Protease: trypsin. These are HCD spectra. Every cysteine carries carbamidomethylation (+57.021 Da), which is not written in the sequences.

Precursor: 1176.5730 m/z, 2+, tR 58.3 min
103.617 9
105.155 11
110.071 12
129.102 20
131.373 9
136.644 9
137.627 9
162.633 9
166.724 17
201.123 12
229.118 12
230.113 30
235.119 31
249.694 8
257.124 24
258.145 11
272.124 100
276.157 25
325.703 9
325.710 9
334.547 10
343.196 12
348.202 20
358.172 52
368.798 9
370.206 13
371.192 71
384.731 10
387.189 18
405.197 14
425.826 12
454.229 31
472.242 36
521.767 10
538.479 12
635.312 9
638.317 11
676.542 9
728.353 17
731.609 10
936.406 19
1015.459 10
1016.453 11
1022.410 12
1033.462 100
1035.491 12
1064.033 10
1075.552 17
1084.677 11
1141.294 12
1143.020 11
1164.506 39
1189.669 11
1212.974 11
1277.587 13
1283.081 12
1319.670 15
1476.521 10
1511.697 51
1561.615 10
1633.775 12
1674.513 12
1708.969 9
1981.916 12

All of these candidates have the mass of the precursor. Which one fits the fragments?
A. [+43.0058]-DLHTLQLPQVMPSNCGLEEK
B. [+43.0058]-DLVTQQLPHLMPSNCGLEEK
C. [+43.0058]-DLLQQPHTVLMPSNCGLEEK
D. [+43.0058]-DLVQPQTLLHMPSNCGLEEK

Option B, [+43.0058]-DLVTQQLPHLMPSNCGLEEK. Count of matched b and y ions: 7 for A, 14 for B, 9 for C and 9 for D.

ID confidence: 0.99
Interpreted peaks:
m/z 276.157: y2
m/z 405.197: y3
m/z 936.406: y8
m/z 1033.462: y9
m/z 1164.506: y10
m/z 1277.587: y11
m/z 1511.697: y13
m/z 1981.916: y17
m/z 272.124: b2
m/z 371.192: b3
m/z 472.242: b4
m/z 728.353: b6
m/z 1075.552: b9
m/z 1319.670: b11
m/z 129.102: y1-H2O
m/z 258.145: y2-H2O
m/z 387.189: y3-H2O
m/z 1015.459: y9-H2O
m/z 454.229: b4-H2O
m/z 343.196: a3
m/z 201.123: int VT
m/z 230.113: int TQ
m/z 235.119: int PH
m/z 257.124: int QQ
m/z 348.202: int LPH
m/z 358.172: int TQQ
m/z 370.206: int QQL
m/z 110.071: imm. H
m/z 1016.453: y9-H2O iso1